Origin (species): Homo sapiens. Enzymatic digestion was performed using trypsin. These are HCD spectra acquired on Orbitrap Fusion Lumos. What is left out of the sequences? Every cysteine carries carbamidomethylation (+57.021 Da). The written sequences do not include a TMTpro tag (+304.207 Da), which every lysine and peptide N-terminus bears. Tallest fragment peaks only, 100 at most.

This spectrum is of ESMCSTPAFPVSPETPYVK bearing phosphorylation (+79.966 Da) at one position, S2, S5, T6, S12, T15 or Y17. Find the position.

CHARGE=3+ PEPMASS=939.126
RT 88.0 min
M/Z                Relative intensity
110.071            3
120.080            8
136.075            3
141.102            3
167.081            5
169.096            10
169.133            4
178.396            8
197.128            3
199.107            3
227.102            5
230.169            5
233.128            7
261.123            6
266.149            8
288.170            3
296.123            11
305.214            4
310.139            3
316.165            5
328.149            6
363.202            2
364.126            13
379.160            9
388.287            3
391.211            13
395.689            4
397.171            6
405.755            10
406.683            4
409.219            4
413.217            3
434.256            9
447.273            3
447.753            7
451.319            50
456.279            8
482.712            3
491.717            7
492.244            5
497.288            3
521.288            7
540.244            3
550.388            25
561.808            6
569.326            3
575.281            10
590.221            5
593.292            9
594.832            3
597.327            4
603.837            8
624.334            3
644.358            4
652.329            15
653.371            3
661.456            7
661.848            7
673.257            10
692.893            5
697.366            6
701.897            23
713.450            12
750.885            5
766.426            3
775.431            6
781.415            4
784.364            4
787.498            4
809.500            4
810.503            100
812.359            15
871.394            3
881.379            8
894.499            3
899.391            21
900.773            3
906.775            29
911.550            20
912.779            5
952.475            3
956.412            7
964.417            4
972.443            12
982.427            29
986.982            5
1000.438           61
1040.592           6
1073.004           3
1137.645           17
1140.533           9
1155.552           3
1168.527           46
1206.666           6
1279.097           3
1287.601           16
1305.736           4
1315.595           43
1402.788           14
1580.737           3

The site of modification is S12; the peptide is ESMCSTPAFPVS[Phospho]PETPYVK. Take y5^2 at 456.279, y5 at 911.550 and y7 at 1137.645: this evidence fits S12 and not T15. Judged by y4 at 810.503, y5 at 911.550 and y7 at 1137.645, the fit is to S12 and not to Y17. b6 at 1000.438, b8 at 1168.527 and b9 at 1315.595: consistent with S12, not with T6.

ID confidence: confident
Interpreted peaks: 451.319: y1; 550.388: y2; 713.450: y3; 810.503: y4; 405.755: y4^2; 911.550: y5; 456.279: y5^2; 1040.592: y6; 1137.645: y7; 569.326: y7^2; 750.885: y10^2; 434.256: b1; 521.288: b2; 652.329: b3; 812.359: b4; 899.391: b5; 1000.438: b6; 1168.527: b8; 1315.595: b9; 447.273: y5-18^2; 1206.666: y8-98; 603.837: y8-98^2; 1305.736: y9-98; 653.371: y9-98^2; 1402.788: y10-98; 701.897: y10-98^2; 775.431: y11-98^2; 881.379: b5-18; 982.427: b6-18; 1580.737: b12-98; 624.334: a3; 784.364: a4; 871.394: a5; 972.443: a6; 1140.533: a8; 1287.601: a9; 141.102: int PA-28; 169.096: int PA; 169.133: int PV-28; 197.128: int PV; 199.107: int TP; 227.102: int PE; 233.128: int PY-28; 261.123: int PY; 310.139: int PET-18; 316.165: int PAF; 328.149: int PET; 364.126: int PVS[Phospho]; 413.217: int PAFP; 590.221: int PVS[Phospho]PE; 120.080: imm F; 136.075: imm Y; 305.214: cleaved tag